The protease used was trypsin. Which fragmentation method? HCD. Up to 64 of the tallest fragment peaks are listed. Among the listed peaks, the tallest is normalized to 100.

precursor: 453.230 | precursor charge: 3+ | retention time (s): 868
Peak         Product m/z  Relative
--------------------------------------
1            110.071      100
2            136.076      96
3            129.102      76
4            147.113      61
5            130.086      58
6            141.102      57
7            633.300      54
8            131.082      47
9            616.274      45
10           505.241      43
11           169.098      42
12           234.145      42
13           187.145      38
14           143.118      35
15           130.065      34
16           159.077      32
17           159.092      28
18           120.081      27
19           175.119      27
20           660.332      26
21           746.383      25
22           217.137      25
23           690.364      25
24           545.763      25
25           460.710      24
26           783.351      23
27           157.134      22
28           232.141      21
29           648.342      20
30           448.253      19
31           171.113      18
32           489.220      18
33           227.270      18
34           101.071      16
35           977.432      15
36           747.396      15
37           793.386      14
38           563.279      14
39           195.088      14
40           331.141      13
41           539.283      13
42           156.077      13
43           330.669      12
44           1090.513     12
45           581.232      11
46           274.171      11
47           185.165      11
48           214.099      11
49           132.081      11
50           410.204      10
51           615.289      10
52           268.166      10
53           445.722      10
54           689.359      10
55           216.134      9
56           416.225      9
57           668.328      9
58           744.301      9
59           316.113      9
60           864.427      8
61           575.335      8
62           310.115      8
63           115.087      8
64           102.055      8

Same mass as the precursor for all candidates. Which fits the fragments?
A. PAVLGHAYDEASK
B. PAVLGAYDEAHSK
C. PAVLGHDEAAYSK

C - PAVLGHDEAAYSK. The b and y ions that match come to 11 for A, 9 for B and 16 for C.

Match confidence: confident
Assignments:
102.055: imm. E
110.071: imm. H
129.102: y1-H2O
130.086: y1-NH3
136.076: imm. Y
141.102: a2
143.118: internal-AV-CO
147.113: y1
169.098: b2
171.113: internal-AV
195.088: internal-GH
216.134: y2-H2O
234.145: y2
268.166: b3
310.115: internal-GHD
316.113: internal-DEA
410.204: b8++
445.722: b9++
460.710: y8++
489.220: y9++
539.283: y5
545.763: y10++
575.335: b6
668.328: y6
690.364: b7
783.351: y7
977.432: y9
1090.513: y10